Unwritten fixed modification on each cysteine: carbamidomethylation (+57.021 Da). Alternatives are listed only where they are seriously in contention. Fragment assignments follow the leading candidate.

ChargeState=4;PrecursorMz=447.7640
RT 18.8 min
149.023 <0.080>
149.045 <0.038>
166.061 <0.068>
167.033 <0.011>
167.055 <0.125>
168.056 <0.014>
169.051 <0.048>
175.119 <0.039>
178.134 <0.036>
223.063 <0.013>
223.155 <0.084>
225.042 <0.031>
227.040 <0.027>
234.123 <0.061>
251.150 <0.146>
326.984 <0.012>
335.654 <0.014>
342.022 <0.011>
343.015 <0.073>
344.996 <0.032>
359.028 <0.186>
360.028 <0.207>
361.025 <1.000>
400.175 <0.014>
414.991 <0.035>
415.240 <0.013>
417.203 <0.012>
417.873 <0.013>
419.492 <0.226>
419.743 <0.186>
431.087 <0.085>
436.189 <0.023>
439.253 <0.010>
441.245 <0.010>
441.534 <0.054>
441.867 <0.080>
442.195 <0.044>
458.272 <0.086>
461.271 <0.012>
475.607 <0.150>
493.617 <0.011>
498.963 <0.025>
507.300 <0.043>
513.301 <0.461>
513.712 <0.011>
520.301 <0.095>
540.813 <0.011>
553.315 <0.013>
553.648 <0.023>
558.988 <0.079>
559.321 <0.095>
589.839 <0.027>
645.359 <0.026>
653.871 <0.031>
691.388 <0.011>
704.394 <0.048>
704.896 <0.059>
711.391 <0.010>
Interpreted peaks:
175.119,y1+
223.155,a2+
251.150,b2+
415.240,b7-NH3++
419.492,y14++++
419.743,y14++++ iso1
441.245,y4-NH3+
458.272,y4+
475.607,y12+++
513.301,y13+++
520.301,y9++
558.988,y14+++
559.321,y14+++ iso1
589.839,y10-NH3++
653.871,y11-NH3++
704.394,y12-NH3++
704.896,y12-NH3++ iso1
711.391,y6-NH3+
Top hit: LHLTQRPTLNRPVSR
Estimated confidence: strong, 90%
Mods: none
Chemical formula: C77H134N28O21
Calculated monoisotopic mass: 1787.0278 Da
Explained intensity: 41%
Bond coverage: 6 of 14
From protein: Inhibin beta C chain (INHBC, P55103)

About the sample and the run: The sample derives from Homo sapiens. Experimental condition: material: urine; method: MStern blot, Q Exactive, 75 min gradient, DDA. Proteins were digested with trypsin. The data were collected using HCD fragmentation.